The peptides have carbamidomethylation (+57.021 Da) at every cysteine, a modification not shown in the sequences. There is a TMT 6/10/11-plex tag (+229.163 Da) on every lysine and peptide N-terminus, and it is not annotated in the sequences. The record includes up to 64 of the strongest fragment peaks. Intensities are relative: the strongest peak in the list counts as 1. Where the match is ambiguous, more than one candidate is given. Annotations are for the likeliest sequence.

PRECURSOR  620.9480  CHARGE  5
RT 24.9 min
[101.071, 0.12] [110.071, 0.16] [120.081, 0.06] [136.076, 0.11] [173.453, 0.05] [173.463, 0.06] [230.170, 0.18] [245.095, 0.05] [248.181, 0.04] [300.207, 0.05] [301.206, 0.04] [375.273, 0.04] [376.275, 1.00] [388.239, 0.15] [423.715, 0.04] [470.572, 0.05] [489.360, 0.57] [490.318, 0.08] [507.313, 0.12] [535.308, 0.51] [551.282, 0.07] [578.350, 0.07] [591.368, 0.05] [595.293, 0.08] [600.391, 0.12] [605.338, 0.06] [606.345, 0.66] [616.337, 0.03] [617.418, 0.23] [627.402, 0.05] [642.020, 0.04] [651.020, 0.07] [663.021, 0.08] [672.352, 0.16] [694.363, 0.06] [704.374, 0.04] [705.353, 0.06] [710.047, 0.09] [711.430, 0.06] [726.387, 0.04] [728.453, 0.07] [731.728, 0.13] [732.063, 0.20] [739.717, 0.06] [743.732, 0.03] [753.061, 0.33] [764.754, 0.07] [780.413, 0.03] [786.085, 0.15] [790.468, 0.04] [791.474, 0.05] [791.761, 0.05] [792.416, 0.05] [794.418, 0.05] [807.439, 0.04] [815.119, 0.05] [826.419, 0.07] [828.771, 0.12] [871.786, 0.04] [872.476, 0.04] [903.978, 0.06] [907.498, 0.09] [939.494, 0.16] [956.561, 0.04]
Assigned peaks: 101.071 [immonium Q], 110.071 [immonium H], 120.081 [immonium F], 230.170 [cleaved tag], 245.095 [PM[Oxidation] internal], 301.206 [b1], 376.275 [y1], 388.239 [b2], 489.360 [y2], 507.313 [a3], 535.308 [b3], 578.350 [a4], 600.391 [y3-NH3], 606.345 [b4], 617.418 [y3], 672.352 [b14 3+], 710.047 [b15 3+], 726.387 [b9 2+], 728.453 [y4-NH3], 753.061 [b16 3+], 786.085 [b17 3+], 828.771 [b18 3+], 903.978 [b12 2+], 939.494 [b13 2+], 956.561 [y6-NH3]
ID: ASFAPM[Oxidation]EDKLNQAHLEVQQLK
Match probability: 0.99
Elemental formula: C129[13C]12H229N32[15N]3O40S
Mass error: +1.3 ppm
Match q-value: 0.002
Neutral mass: 3099.704 Da
Residues whose order the peaks leave open: P5-K9, L10-Q12

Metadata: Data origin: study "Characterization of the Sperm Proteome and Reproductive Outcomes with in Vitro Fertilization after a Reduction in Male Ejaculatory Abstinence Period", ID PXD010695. This one is from Homo sapiens. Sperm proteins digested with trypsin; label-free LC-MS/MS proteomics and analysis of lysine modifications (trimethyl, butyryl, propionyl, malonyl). Sample details: material: sperm from semen; clinical group: normal. Enzyme used for proteolysis: trypsin. The mass spectrometer used was Orbitrap Fusion, with HCD as the fragmentation method.